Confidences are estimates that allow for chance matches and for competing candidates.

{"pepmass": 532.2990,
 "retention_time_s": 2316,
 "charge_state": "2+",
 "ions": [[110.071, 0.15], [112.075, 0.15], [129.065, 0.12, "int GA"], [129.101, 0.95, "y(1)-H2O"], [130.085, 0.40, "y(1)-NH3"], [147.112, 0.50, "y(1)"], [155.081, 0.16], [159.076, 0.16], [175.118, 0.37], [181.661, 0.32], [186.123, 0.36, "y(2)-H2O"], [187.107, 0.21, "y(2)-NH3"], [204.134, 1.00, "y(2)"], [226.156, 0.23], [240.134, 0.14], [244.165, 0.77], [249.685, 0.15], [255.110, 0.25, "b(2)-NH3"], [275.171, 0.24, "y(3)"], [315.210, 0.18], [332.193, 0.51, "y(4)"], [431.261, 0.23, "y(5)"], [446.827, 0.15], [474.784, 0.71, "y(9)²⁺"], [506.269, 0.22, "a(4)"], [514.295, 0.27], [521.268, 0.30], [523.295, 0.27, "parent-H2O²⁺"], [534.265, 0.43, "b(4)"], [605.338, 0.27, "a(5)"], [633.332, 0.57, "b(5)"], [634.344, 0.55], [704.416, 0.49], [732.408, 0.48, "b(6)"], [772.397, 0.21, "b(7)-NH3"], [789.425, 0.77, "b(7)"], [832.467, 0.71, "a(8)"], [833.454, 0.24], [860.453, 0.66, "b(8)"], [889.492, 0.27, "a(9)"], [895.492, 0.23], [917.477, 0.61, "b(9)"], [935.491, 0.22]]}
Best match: DRYVVVGAGK (prob. 99%)
PTMs: none | Calculated monoisotopic mass: 1062.5822 Da | Explained intensity: 68% | Cleavages seen: 7 of 9 | Species: Mycobacterium tuberculosis

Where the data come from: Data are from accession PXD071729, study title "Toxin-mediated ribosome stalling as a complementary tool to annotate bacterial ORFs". Species sampled: Mycobacterium tuberculosis H37Rv. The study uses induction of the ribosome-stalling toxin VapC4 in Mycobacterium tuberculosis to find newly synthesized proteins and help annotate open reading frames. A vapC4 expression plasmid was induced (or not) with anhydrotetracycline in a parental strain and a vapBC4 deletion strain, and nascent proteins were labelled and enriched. The proteins were cleaved with trypsin. Data were collected on Orbitrap Eclipse.